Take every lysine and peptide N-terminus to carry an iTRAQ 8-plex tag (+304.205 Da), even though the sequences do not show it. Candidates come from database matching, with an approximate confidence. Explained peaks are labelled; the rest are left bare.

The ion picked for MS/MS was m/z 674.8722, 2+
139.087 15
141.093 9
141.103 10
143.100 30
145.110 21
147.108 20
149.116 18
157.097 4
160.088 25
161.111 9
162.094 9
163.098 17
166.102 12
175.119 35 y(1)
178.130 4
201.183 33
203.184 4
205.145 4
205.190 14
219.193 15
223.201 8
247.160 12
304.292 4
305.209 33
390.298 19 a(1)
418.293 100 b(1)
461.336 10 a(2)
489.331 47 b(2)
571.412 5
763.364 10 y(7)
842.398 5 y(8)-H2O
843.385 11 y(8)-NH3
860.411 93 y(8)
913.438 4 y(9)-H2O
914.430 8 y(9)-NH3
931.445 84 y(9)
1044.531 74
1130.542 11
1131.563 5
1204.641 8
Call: IAPPSSSTER
Est. probability: 90%
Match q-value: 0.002
Neutral mass: 1347.730 Da
Order not fixed by the main ion series: P4-E9

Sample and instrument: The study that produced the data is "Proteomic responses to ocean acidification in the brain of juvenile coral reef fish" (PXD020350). In terms of species, the sample is from Acanthochromis polyacanthus. The protein sample was treated with trypsin for digestion. Acquisition was done on Q Exactive HF.